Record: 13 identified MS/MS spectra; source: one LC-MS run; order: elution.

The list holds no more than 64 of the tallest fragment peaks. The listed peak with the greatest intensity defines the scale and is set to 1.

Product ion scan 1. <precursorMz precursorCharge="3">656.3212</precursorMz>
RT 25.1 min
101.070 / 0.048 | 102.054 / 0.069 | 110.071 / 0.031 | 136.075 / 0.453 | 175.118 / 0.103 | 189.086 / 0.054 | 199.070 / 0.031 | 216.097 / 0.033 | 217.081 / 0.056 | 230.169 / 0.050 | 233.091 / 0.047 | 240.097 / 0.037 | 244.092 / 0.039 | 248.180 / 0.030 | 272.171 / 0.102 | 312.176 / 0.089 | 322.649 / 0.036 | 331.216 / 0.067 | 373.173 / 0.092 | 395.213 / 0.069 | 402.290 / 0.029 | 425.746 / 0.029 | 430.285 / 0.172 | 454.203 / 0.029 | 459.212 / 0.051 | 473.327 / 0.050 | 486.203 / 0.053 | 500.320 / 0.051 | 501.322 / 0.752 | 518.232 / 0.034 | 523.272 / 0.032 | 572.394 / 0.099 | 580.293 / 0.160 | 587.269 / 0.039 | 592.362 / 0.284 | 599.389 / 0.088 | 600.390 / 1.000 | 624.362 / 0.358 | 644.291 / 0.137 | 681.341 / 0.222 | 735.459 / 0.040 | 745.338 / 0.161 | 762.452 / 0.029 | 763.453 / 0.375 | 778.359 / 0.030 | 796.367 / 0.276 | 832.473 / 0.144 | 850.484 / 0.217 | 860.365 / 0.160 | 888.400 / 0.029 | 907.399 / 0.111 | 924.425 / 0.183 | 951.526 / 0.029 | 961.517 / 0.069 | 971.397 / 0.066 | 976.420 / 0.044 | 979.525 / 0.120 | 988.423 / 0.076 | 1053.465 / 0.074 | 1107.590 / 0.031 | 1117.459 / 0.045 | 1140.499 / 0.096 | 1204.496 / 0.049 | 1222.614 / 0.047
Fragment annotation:
101.07 → Q immonium
102.05 → E immonium
110.07 → H immonium
136.08 → Y immonium
175.12 → y1
189.09 → internal-SE-CO
199.07 → internal-SE-H2O
216.10 → internal-QD-CO
217.08 → internal-SE
230.17 → intact tag
244.09 → internal-QD
312.18 → y2
322.65 → y5^2
331.22 → b1
373.17 → y6^2
395.21 → y3-CH4SO
402.29 → a2
430.29 → b2
459.21 → y3
473.33 → a3
486.20 → y8-NH3^2
501.32 → b3
523.27 → y4-CH4SO
572.39 → a4
580.29 → y5-CH4SO
587.27 → y4
600.39 → b4
644.29 → y5
681.34 → y6-CH4SO
735.46 → a5
745.34 → y6
763.45 → b5
796.37 → y7-CH4SO
832.47 → b6-H2O
850.48 → b6
860.37 → y7
888.40 → b14-NH3^2
924.43 → y8-CH4SO
951.53 → a7
961.52 → b7-H2O
971.40 → y8-NH3
979.53 → b7
988.42 → y8
1053.47 → y9-CH4SO
1107.59 → b8
1117.46 → y9
1140.50 → y10-CH4SO
1204.50 → y10
1222.61 → b9
Call: (+229.16)-TVAVYSEQDTGQM(+15.99)HR
Confidence: very high

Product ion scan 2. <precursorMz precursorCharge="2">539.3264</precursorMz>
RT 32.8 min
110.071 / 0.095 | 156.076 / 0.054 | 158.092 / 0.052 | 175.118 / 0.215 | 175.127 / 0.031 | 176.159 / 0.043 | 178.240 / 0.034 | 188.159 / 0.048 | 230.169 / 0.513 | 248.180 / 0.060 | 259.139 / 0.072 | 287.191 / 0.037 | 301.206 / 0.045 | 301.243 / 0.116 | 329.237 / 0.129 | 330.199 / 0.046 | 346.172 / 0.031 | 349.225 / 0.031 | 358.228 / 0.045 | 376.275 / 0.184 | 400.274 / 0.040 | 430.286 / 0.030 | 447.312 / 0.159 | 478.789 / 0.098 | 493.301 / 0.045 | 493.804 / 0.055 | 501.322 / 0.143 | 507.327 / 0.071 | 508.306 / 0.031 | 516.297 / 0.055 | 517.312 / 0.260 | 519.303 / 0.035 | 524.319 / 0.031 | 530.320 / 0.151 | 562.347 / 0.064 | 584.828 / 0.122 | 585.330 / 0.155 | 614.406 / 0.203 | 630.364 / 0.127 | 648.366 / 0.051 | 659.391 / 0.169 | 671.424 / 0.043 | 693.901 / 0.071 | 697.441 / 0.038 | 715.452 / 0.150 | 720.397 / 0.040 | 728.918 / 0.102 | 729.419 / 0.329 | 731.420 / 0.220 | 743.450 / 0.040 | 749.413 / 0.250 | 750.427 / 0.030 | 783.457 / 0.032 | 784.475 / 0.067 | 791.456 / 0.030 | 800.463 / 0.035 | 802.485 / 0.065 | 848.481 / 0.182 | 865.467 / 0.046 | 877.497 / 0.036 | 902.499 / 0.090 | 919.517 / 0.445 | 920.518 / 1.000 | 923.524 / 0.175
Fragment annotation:
158.09 → y1-NH3
175.12 → y1
230.17 → intact tag
259.14 → y2-NH3
301.24 → a1
329.24 → b1
346.17 → y3-NH3
430.29 → b2
501.32 → b3
530.32 → prec-H2O^2
614.41 → b4
648.37 → y6
697.44 → b5-H2O
715.45 → b5
749.41 → y7
784.48 → b6-H2O
802.49 → b6
Call: (+229.16)-VTALTSTR
Confidence: very high

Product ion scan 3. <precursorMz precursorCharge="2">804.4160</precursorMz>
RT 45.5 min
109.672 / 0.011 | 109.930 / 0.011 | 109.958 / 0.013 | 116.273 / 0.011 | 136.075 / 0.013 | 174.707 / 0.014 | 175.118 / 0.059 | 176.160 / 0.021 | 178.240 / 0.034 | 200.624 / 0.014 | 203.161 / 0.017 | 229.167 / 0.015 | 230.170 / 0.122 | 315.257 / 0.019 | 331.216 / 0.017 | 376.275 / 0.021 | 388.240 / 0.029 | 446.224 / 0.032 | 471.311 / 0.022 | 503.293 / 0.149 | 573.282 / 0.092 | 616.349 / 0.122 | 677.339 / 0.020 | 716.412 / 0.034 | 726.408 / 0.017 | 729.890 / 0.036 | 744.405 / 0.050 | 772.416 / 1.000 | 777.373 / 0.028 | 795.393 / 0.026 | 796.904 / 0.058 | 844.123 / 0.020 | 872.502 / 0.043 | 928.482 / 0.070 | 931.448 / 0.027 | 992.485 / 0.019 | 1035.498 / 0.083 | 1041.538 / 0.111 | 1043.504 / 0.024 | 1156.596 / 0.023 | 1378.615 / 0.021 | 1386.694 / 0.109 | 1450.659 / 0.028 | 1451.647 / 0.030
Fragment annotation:
175.12 → y1
230.17 → intact tag
388.24 → b2
503.29 → y4
616.35 → b4
716.41 → a5
726.41 → b5-H2O
744.41 → b5
772.42 → prec-CH4SO^2
928.48 → y8-CH4SO
992.49 → y8
1041.54 → b8-CH4SO
1043.50 → y9-CH4SO
1156.60 → y10-CH4SO
Call: (+229.16)-GTLDQM(+15.99)VDQVTR
Confidence: high

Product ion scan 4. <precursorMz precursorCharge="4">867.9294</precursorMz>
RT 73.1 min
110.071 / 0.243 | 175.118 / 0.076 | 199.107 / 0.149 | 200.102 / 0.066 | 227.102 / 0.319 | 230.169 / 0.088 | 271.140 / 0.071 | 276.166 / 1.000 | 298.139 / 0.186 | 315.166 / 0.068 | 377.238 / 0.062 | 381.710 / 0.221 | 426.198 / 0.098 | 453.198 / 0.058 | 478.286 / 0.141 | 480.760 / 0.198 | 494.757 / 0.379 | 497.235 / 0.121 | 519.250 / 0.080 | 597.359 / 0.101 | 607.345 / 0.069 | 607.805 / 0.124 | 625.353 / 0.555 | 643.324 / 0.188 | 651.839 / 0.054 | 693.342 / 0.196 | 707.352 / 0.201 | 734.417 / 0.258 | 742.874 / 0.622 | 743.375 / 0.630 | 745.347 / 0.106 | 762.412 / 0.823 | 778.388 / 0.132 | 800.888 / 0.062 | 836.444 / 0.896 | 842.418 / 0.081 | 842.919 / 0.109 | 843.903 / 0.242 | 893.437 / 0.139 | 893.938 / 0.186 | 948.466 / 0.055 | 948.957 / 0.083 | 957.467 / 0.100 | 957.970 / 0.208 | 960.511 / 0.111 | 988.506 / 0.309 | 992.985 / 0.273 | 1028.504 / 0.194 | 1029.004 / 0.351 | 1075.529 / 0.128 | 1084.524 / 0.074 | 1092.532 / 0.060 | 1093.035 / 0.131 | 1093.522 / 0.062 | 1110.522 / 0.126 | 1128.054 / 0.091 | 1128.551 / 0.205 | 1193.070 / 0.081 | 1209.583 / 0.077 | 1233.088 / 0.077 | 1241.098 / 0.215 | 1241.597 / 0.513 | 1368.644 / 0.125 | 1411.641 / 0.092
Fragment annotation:
110.07 → H immonium
175.12 → y1
199.11 → internal-PE-CO
200.10 → internal-AQ
227.10 → internal-PE
230.17 → intact tag
271.14 → internal-AQA
276.17 → y2
298.14 → internal-PEA
315.17 → internal-QVS
377.24 → b1
381.71 → b4^2
426.20 → internal-PEAQ
453.20 → internal-PEPE
478.29 → b2
494.76 → b6^2
497.24 → internal-PEAQA
519.25 → y4
597.36 → a3
607.35 → b3-H2O
607.81 → b8^2
625.35 → b3
643.32 → b9^2
693.34 → y12^2
707.35 → b10^2
734.42 → a4
742.87 → b11^2
743.38 → b11^2+i
745.35 → y6
762.41 → b4
778.39 → b12^2
842.42 → b13^2
842.92 → b13^2+i
843.90 → y15^2
893.44 → y16^2
893.94 → y16^2+i
948.47 → y17-H2O^2
948.96 → y17-NH3^2
957.47 → y17^2
957.97 → y17^2+i
960.51 → a6
988.51 → b6
992.99 → b16^2
1028.50 → y19^2
1029.00 → y19^2+i
1092.53 → y20^2
1093.04 → y20^2+i
1128.05 → y21^2
1128.55 → y21^2+i
1241.10 → y23^2
1241.60 → y23^2+i
1368.64 → y12-NH3
Call: (+229.16)-FTFHPEPEAQAAQVSDVPATSQRPEQDTR
Confidence: very high

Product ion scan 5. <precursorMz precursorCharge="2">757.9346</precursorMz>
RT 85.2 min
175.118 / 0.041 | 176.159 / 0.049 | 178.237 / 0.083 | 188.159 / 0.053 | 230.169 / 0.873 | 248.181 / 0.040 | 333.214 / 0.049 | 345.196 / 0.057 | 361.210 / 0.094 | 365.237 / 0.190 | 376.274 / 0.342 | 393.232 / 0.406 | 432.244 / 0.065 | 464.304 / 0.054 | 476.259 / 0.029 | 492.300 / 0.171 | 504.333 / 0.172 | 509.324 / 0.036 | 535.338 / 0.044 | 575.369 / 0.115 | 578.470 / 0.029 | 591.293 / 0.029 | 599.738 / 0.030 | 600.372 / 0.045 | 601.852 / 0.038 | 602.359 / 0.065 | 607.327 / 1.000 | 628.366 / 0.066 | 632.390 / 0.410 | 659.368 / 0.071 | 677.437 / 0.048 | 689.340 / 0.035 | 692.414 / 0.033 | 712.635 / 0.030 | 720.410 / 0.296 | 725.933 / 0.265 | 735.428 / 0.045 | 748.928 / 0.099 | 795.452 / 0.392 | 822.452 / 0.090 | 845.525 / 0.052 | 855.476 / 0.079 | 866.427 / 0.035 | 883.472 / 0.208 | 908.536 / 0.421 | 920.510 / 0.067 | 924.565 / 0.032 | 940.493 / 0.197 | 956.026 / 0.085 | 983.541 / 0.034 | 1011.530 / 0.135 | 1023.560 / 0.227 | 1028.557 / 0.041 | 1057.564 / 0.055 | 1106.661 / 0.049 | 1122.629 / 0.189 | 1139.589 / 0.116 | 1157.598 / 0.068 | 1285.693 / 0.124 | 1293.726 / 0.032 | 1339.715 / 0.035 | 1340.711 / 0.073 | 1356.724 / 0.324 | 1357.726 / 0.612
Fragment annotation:
230.17 → intact tag
365.24 → a1
376.27 → y1
393.23 → b1
464.30 → a2
492.30 → b2
504.33 → y2
575.37 → y3
607.33 → b3
632.39 → y4
692.41 → a4
720.41 → b4
748.93 → prec-H2O^2
795.45 → y5
855.48 → a5
883.47 → b5
908.54 → y6
940.49 → b6
983.54 → a7
1011.53 → b7
1023.56 → y7
1122.63 → y8
1139.59 → b8
Call: (+229.16)-YVDLYGAQK(+229.16)
Confidence: very high

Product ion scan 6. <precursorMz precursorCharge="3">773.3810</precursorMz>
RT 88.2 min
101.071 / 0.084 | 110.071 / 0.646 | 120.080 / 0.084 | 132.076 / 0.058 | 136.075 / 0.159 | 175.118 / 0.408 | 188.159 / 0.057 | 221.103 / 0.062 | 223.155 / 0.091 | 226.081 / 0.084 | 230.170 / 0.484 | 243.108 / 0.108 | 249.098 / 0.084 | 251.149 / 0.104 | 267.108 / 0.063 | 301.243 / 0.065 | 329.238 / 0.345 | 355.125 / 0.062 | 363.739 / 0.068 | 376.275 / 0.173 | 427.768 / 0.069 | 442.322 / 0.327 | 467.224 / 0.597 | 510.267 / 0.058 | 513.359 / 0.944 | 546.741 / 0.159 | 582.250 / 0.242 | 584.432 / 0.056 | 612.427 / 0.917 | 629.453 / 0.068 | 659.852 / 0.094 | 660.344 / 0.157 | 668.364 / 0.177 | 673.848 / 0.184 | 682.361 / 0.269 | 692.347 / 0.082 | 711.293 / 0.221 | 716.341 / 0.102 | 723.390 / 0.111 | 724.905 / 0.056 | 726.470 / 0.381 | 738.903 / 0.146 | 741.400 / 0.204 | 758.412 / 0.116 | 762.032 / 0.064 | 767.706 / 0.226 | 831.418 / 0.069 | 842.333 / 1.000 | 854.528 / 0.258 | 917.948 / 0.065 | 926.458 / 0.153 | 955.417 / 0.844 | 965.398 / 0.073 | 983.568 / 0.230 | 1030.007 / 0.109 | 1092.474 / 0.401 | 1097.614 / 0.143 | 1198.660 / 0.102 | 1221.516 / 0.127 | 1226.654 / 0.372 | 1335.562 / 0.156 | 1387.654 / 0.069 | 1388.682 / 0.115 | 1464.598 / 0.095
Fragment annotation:
101.07 → Q immonium
110.07 → H immonium
136.08 → Y immonium
175.12 → y1
223.16 → internal-HL-CO
230.17 → intact tag
243.11 → internal-NQ
249.10 → internal-EH-H2O
251.15 → internal-HL
267.11 → internal-EH
301.24 → a1
329.24 → b1
442.32 → b2
467.22 → y3
513.36 → b3
546.74 → y8^2
582.25 → y4
584.43 → a4
612.43 → b4
673.85 → b10-NH3^2
682.36 → b10^2
711.29 → y5
726.47 → b5
738.90 → b11^2
767.71 → prec-NH3^3
842.33 → y6
854.53 → b6
917.95 → b14-NH3^2
926.46 → b14^2
955.42 → y7
983.57 → b7
1092.47 → y8
1097.61 → b8
1198.66 → a9
1221.52 → y9
1226.65 → b9
1335.56 → y10
1464.60 → y11
Call: (+229.16)-VLAVNQENEHLMEDYER
Confidence: very high

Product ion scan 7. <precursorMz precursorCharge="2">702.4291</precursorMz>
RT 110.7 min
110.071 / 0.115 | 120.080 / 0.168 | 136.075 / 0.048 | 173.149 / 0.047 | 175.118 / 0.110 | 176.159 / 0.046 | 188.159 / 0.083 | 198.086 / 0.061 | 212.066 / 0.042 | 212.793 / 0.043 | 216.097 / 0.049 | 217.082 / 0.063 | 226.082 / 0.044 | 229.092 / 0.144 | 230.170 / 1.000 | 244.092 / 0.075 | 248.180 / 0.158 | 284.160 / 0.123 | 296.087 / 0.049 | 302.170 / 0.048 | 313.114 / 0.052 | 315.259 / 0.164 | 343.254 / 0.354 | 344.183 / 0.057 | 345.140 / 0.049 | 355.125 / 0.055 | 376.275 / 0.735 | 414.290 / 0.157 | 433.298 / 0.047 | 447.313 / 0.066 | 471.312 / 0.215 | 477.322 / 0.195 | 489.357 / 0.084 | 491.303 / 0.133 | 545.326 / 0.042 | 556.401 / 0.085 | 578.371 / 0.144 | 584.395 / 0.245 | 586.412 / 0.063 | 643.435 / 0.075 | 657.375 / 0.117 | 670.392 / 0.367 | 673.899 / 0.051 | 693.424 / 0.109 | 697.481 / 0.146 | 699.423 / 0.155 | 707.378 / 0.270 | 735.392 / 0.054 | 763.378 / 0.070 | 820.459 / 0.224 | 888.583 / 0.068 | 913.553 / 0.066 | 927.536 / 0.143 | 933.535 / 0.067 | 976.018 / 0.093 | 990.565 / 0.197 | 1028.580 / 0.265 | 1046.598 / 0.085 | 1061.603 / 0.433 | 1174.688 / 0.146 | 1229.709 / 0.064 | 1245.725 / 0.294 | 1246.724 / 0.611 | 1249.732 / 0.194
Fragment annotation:
230.17 → intact tag
315.26 → a1
343.25 → b1
376.28 → y1
471.31 → b3
477.32 → y2
556.40 → a4
584.40 → b4
693.42 → prec-H2O^2
699.42 → b5
820.46 → y5
927.54 → b7
933.54 → y6
1028.58 → b8
1061.60 → y8
Call: (+229.16)-LGALDIDTK(+229.16)
Confidence: high
Alternative assignments: (+229.16)-LAGLDIDTK(+229.16) [very low]
These differ by one swap of neighbours.

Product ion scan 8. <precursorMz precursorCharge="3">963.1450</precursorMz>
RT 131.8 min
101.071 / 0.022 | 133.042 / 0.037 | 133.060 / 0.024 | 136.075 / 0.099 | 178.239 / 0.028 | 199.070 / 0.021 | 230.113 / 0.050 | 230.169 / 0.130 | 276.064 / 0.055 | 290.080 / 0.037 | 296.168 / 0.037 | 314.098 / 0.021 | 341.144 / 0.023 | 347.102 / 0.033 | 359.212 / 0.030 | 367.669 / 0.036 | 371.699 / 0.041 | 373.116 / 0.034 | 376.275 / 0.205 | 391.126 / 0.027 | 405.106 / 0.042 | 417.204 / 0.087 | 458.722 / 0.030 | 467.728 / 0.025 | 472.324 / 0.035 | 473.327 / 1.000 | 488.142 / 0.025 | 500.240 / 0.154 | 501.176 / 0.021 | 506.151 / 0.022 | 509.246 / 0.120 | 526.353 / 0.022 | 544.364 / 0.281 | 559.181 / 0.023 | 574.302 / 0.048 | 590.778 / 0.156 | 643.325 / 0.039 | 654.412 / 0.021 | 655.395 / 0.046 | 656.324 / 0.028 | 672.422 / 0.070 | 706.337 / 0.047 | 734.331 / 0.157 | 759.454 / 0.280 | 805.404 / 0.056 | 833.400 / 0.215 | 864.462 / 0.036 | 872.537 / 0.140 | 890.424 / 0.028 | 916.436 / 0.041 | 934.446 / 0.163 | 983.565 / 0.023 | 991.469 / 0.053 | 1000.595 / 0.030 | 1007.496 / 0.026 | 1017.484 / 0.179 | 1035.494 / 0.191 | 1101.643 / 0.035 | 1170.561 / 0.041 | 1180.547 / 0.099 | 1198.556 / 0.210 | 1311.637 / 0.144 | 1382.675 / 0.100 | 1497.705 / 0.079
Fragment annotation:
101.07 → Q immonium
133.04 → C(cam) immonium
136.08 → Y immonium
230.11 → internal-TQ
230.17 → intact tag
276.06 → internal-DC(+57.02)
290.08 → internal-C(+57.02)E
347.10 → internal-ADC(+57.02)
359.21 → b1
373.12 → internal-C(+57.02)ET-H2O
376.28 → y1
391.13 → internal-C(+57.02)ET
405.11 → internal-DC(+57.02)E
473.33 → y2
506.15 → internal-DC(+57.02)ET
526.35 → y3-H2O
544.36 → y3
574.30 → b3
654.41 → y4-H2O
655.40 → y4-NH3
672.42 → y4
706.34 → a4
734.33 → b4
759.45 → y5
805.40 → a5
833.40 → b5
872.54 → y6
916.44 → b6-H2O
934.45 → b6
983.57 → y7-NH3
1000.60 → y7
1007.50 → a7
1017.48 → b7-H2O
1035.49 → b7
1101.64 → y8
1170.56 → a8
1180.55 → b8-H2O
1198.56 → b8
1311.64 → b9
1382.68 → b10
1497.71 → b11
Call: (+229.16)-ETNC(+57.02)VTTYLADC(+57.02)ETQLSQAPK(+229.16)
Confidence: very high

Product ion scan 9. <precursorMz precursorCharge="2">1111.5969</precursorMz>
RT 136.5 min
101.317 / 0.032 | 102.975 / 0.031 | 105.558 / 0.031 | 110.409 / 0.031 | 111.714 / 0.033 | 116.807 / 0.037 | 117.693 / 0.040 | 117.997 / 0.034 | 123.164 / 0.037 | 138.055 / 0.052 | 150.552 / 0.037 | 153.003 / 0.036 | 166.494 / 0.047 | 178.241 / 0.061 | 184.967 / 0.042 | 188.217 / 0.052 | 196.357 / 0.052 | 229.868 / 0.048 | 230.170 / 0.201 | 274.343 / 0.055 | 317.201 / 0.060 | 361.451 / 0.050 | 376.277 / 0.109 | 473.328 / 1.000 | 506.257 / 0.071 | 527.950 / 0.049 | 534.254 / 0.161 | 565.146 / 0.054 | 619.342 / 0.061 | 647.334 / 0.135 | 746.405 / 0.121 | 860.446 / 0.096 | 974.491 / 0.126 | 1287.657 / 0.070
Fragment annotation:
230.17 → intact tag
317.20 → b1
376.28 → y1
473.33 → y2
506.26 → a3
534.25 → b3
619.34 → a4
647.33 → b4
746.41 → b5
860.45 → b6
974.49 → b7
1287.66 → b10
Call: (+229.16)-SGC(+57.02)IVNNLAEFTVDPK(+229.16)
Confidence: very high

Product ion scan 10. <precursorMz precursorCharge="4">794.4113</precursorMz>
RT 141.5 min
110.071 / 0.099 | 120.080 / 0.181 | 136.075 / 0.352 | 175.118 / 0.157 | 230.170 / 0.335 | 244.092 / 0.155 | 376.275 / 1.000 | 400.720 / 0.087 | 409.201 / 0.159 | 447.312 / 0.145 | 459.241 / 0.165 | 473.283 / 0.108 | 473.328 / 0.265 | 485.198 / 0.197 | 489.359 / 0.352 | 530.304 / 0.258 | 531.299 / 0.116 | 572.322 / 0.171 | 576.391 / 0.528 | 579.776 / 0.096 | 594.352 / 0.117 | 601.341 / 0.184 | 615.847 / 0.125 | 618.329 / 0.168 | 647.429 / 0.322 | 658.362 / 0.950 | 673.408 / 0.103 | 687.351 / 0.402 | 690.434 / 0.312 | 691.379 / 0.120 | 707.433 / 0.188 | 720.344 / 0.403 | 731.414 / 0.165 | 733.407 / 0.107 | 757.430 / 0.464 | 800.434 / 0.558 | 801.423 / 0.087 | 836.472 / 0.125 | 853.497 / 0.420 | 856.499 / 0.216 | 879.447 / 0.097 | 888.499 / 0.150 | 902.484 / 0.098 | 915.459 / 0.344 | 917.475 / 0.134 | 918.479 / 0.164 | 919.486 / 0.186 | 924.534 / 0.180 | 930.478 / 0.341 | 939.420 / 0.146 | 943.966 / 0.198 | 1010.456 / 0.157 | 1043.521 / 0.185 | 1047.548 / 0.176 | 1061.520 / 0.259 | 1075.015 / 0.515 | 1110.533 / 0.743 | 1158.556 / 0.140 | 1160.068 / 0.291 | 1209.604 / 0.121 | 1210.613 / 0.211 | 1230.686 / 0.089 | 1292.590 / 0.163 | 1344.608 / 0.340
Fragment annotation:
110.07 → H immonium
120.08 → F immonium
136.08 → Y immonium
175.12 → y1
230.17 → intact tag
473.28 → y5
530.30 → y6
531.30 → b3
601.34 → y7
618.33 → b4
658.36 → y8
731.41 → b5
757.43 → y9
800.43 → b6-H2O
856.50 → y10
879.45 → b14^2
919.49 → b7
943.97 → b15^2
1047.55 → b8
1075.02 → b17^2
1110.53 → b18^2
1160.07 → b19^2
1209.60 → b20^2
1210.61 → b9
Call: (+229.16)-VSDSISTQYPVVDHEFDAVVVGAGGAGLR
Confidence: very high

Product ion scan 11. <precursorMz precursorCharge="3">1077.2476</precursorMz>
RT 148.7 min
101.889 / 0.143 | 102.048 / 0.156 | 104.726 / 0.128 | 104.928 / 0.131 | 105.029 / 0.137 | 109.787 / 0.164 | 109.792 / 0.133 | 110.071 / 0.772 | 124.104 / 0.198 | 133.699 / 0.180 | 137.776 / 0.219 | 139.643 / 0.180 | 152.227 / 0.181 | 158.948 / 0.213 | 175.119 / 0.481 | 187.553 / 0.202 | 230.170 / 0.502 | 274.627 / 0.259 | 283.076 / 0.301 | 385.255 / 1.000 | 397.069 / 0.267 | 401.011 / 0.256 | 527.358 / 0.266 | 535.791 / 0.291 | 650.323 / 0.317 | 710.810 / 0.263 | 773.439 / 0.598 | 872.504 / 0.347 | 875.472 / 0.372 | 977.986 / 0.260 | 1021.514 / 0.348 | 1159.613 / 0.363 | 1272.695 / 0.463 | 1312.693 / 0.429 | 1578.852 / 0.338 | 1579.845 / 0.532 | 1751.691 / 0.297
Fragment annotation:
110.07 → H immonium
175.12 → y1
230.17 → intact tag
385.26 → y3
773.44 → b5
872.50 → b6
1159.61 → b9
1272.70 → b10
1578.85 → y16
1579.85 → y16+i
Call: (+229.16)-IGPFEVESALIEHPAVAEAAVVSSPDPIR
Confidence: high

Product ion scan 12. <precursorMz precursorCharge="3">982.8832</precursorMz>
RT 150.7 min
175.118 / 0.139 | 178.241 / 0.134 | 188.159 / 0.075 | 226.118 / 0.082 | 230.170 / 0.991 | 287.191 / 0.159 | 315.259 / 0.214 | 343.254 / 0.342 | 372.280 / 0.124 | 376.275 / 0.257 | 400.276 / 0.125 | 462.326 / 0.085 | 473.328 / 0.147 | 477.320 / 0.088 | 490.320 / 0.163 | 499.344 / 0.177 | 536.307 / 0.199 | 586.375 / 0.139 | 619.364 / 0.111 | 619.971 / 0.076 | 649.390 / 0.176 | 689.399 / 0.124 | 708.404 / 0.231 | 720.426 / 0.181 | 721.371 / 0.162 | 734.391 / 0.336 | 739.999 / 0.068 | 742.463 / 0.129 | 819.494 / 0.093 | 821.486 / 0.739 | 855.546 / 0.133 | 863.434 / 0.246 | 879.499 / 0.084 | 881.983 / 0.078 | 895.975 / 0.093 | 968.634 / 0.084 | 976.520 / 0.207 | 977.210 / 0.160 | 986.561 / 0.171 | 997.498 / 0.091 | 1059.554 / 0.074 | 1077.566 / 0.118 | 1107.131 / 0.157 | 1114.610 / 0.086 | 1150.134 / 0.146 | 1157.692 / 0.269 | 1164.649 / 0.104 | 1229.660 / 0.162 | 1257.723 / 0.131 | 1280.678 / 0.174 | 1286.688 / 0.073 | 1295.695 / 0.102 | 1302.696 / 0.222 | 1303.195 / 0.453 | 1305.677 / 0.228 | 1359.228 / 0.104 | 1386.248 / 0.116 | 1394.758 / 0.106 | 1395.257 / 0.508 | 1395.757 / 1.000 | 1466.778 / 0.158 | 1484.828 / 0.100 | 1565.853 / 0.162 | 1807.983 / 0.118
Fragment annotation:
230.17 → intact tag
315.26 → a1
343.25 → b1
376.28 → y1
462.33 → a2
490.32 → b2
536.31 → y2
619.36 → b3
649.39 → y3
720.43 → y4
734.39 → b4
819.49 → y5
821.49 → y12^2
863.43 → b5
976.52 → b6
977.21 → prec-NH3^3
1059.55 → b7-H2O
1077.57 → b7
1107.13 → y17^2
1157.69 → y8
1164.65 → y18^2
1302.70 → y20^2
1303.20 → y20^2+i
1305.68 → b9
Call: (+229.16)-LFEDELTLDNLTRPQLVALC(+57.02)K(+229.16)
Confidence: very high

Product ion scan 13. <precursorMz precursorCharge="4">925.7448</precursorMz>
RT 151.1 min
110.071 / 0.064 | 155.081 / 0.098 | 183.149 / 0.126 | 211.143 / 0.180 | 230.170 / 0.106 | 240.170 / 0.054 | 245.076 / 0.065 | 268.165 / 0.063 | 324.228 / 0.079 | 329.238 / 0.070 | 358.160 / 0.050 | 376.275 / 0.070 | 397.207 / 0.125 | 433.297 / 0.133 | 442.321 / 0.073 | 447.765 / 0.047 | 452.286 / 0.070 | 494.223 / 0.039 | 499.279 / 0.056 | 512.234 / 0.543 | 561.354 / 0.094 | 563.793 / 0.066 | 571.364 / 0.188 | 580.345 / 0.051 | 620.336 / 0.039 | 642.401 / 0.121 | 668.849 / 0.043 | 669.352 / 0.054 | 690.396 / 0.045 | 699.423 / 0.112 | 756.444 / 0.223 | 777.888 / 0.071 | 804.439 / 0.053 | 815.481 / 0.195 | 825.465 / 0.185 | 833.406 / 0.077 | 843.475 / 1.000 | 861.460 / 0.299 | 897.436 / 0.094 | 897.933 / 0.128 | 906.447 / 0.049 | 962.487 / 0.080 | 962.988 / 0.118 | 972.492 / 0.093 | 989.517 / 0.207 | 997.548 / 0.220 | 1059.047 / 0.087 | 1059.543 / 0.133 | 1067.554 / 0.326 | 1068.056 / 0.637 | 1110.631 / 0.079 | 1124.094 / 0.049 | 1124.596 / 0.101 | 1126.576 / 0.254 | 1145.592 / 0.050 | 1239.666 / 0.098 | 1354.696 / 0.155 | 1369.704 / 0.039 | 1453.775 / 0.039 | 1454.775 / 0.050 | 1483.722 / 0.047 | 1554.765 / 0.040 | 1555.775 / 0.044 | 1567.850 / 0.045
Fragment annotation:
110.07 → H immonium
155.08 → internal-PG
183.15 → internal-LP-CO
211.14 → internal-LP
230.17 → intact tag
245.08 → internal-ED
268.17 → internal-PGL
324.23 → internal-LPL
329.24 → b1
358.16 → internal-LED
376.28 → y1
397.21 → internal-PGLE
433.30 → y2
442.32 → b2
452.29 → internal-PLLQ
512.23 → internal-PGLED
561.35 → y3
563.79 → y8^2
571.36 → b3
580.35 → internal-PLLQQ
620.34 → y9^2
642.40 → b4
690.40 → y4
699.42 → b5
756.44 → b6
777.89 → y12^2
804.44 → y5
815.48 → a7
825.47 → b7-H2O
833.41 → y13-NH3^2
843.48 → b7
861.46 → y6
897.44 → y14-NH3^2
897.93 → y14-NH3^2+i
962.49 → y15^2
962.99 → y15^2+i
972.49 → y7-NH3
989.52 → y7
997.55 → b9
1059.05 → y17-NH3^2
1059.54 → y17-NH3^2+i
1067.55 → y17^2
1068.06 → y17^2+i
1110.63 → b10
1124.09 → y18^2
1124.60 → y18^2+i
1126.58 → y8
1239.67 → b11
1354.70 → b12
1453.78 → b13
1454.78 → b13+i
1483.72 → y11
1554.77 → y12
1555.78 → y12+i
Call: (+229.16)-VLEAGGSPGLEDVLPLLQQADELHQGNEQGK(+229.16)
Confidence: very high

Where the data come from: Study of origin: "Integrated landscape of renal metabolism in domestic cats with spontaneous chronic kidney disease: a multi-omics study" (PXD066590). The sample was prepared from Felis catus. Sample details: material: kidney cortex. Protein digestion was performed with trypsin. Tandem mass spectra were obtained on Orbitrap Fusion Lumos.